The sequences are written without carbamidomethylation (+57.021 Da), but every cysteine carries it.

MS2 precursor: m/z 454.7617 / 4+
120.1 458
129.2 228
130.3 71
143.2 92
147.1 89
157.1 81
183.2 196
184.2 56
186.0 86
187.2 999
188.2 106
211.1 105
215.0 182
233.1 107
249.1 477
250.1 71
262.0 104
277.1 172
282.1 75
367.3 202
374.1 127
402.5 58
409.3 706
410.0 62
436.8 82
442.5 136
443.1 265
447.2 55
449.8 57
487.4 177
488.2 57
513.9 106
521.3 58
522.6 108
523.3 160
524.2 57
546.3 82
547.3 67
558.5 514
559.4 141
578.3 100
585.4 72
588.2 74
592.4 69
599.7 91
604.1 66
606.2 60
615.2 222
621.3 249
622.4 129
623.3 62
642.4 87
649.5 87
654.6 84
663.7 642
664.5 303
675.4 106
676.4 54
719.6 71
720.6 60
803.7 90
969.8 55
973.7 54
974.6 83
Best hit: TIFEPIAAGLKEVGKDK
ID confidence: 99%
PTMs: none; Calculated monoisotopic mass: 1815.0142 Da; Precursor mass error: +1.9 ppm; Share of listed intensity explained: 44%; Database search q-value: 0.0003; Order not shown by the fragments: T1-I2, F3-E4, G9-L10, G14-K15
Marked peaks: 147.1 is y1 +K; 262.0 is y2 +D; 447.2 is y4 +GK; 546.3 is y5 +V; 675.4 is y6 +E; 803.7 is y7 +K; 402.5 is y7++; 973.7 is y9 +GL; 487.4 is y9++; 523.3 is y10++ +A; 558.5 is y11++ +A; 615.2 is y12++ +I; 663.7 is y13++ +P; 215.0 is b2 +TI; 588.2 is b5 +FEP; 449.8 is y8-H2O++; 513.9 is y10-H2O++; 654.6 is y13-H2O++; 187.2 is a2; 120.1 is imm F; 676.4 is y6 M+1

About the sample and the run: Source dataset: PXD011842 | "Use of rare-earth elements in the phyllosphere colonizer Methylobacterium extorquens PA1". The analysed material came from Methylorubrum extorquens PA1. Conditions of this sample: strain: PA1; material: bacterial cells. Enzyme: trypsin. Run on Orbitrap Fusion, fragmented with HCD. The fragment scans are low resolution (about ±0.5 m/z).